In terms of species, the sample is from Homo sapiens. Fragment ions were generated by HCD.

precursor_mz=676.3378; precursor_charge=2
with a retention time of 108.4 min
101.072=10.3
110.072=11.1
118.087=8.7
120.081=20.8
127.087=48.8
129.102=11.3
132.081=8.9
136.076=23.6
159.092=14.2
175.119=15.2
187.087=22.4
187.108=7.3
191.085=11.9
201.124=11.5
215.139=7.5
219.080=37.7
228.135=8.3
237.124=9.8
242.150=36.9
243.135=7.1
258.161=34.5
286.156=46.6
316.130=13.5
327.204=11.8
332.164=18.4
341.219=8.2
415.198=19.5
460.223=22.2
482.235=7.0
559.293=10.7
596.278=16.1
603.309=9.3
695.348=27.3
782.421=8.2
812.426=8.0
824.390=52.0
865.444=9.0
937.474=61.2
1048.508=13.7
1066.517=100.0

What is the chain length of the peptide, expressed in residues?
It contains 11 residues.

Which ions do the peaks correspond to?
y1 +R	175.119
y4 +SGY	482.235
y5 +N	596.278
y6 +V	695.348
y7 +E	824.390
y8 +I	937.474
y9 +E	1066.517
b2 +VW	286.156
b3 +E	415.198
y9-H2O	1048.508
a2	258.161
int. EI-CO	215.139
int. EI	243.135
int. WE	316.130
imm. Y	136.076
imm. W	159.092

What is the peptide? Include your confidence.
VWEIEVNSGYR
Posterior probability: 0.99